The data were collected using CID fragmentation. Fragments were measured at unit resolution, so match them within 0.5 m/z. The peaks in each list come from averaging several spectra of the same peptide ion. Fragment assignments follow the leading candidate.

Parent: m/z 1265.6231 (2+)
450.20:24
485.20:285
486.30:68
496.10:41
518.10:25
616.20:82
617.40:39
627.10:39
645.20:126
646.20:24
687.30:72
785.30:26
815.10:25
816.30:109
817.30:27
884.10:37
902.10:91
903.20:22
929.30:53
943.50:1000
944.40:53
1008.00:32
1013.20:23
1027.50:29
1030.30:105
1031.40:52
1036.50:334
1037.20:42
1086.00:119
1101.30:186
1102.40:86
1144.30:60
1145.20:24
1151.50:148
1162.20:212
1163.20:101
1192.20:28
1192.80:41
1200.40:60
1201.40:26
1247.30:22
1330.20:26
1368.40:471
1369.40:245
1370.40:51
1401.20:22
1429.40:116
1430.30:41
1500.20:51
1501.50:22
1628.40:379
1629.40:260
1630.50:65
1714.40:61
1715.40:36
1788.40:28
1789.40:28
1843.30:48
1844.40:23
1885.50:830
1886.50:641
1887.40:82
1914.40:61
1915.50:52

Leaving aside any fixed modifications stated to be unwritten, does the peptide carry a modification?
Yes. What should be reported: carbamidomethylation on C8.

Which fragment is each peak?
y4 at 485.20 | y5 +M at 616.20 | y6 +A at 687.30 | y7 +E at 816.30 | y8 +L at 929.30 | y9 +T at 1030.30 | y10 +A at 1101.30 | y11 +V at 1200.40 | y13 +PA at 1368.40 | y15 +PY at 1628.40 | y17 +PC(+57.02) at 1885.50 | y17^2 at 943.50 | y18^2 +E at 1008.00 | y19^2 +G at 1036.50 | y20^2 +V at 1086.00 | y21^2 +M at 1151.50 | b6 at 645.20 | b8 +PC(+57.02) at 902.10 | b10 +PY at 1162.20 | b12 +PA at 1330.20 | b13 +V at 1429.40 | b16 +ATL at 1714.40 | y9-17 at 1013.20 | b6-18 at 627.10 | b8-18 at 884.10 | b10-18 at 1144.30 | y4 isotope at 486.30 | b6 isotope at 646.20 | y7 isotope at 817.30 | b8 isotope at 903.20 | y9 isotope at 1031.40 | y10 isotope at 1102.40 | b10-18 isotope at 1145.20 | b10 isotope at 1163.20 | y11 isotope at 1201.40 | y13 isotope at 1369.40 | b13 isotope at 1430.30 | y15 isotope at 1629.40 | b16 isotope at 1715.40 | y17 isotope at 1886.50

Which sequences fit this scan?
{"LDMVGEPC(+57.02)PYPAVATLEAMPQLK": 0.99}

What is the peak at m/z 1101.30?
Peak m/z 1101.30 -> y10: the last 10 residues (ATLEAMPQLK), charge 1+.

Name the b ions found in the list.
b6, b8, b10, b12, b13 and b16.

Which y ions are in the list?
y4, y5, y6, y7, y8, y9, y10, y11, y13, y15, y17, y18, y19, y20 and y21.

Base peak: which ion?
The ion observed at m/z 943.50 is y17^2. It represents the last 17 residues (PCPYPAVATLEAMPQLK), charge 2+.